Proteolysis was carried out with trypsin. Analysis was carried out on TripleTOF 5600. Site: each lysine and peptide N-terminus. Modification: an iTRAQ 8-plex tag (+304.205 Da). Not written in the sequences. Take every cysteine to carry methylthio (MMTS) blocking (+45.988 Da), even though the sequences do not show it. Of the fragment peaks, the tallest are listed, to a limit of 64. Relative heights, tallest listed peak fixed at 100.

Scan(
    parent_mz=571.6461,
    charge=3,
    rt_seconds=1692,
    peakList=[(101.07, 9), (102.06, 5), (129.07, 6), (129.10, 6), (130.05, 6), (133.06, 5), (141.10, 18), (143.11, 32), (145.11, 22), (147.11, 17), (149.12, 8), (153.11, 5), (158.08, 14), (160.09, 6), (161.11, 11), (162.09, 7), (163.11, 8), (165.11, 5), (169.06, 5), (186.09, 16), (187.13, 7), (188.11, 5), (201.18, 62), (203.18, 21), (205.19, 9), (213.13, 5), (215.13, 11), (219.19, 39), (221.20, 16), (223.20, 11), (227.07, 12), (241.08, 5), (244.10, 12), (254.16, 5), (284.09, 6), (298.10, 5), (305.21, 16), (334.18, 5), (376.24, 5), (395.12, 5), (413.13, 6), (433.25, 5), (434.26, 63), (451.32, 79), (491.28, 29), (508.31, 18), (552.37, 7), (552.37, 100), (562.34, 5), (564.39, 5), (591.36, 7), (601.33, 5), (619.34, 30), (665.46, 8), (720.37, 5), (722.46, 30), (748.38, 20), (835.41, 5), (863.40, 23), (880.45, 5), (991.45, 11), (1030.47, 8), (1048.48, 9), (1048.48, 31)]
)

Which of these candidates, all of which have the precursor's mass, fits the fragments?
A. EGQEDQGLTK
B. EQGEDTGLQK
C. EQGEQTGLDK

A
For the b and y ions, the match counts are 11 for A, 5 for B and 4 for C.

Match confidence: confident, 99%
Fragment annotation:
- y1, 451.32
- y2, 552.37
- y3, 665.46
- y4, 722.46
- b1, 434.26
- b2, 491.28
- b3, 619.34
- b4, 748.38
- b5, 863.40
- b6, 991.45
- b7, 1048.48
- b3-H2O, 601.33
- b7-H2O, 1030.47
- a5, 835.41
- imm Q, 101.07
- tag ion, 305.21